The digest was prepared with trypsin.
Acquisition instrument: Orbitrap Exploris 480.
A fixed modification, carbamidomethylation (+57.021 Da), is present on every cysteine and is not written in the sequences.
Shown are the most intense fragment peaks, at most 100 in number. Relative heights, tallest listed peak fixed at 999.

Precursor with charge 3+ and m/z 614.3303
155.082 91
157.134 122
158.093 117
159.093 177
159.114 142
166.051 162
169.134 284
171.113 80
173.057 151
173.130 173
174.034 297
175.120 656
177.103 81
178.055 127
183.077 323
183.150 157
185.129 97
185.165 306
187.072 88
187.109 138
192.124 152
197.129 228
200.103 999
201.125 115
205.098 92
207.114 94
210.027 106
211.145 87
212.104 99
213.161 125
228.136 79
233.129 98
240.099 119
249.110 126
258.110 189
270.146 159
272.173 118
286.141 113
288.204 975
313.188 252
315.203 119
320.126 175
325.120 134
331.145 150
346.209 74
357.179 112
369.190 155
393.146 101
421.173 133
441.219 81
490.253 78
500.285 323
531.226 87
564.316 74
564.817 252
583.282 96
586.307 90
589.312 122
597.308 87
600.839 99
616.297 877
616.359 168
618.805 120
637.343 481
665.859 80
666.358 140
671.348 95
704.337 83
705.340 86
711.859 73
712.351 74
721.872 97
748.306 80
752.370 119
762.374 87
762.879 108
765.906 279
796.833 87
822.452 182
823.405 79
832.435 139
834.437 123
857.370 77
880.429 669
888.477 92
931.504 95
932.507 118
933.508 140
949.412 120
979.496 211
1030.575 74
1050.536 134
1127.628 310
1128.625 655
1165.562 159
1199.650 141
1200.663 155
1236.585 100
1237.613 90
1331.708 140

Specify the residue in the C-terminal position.
R, that is, arginine.

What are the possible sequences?
AQLAQMAPVVKDEWVR
Confidence: 0.99

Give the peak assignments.
175.120 y1 | 589.312 y4 | 704.337 y5 | 832.435 y6 | 931.504 y7 | 1030.575 y8 | 1127.628 y9 | 564.316 y9^2+ | 200.103 b2 | 313.188 b3 | 158.093 y1-17 | 183.077 b2-17 | 159.093 imm W
Probable second peptide in the scan: DGFTSVADAVGADHPDIR, charge 3, m/z 614.96; its peaks: 173.057 b2 | 288.204 y2 | 320.126 b3 | 421.173 b4 | 500.285 y4 | 637.343 y5 | 752.370 y6 | 823.405 y7 | 880.429 y8 | 979.496 y9 | 1050.536 y10 | 1165.562 y11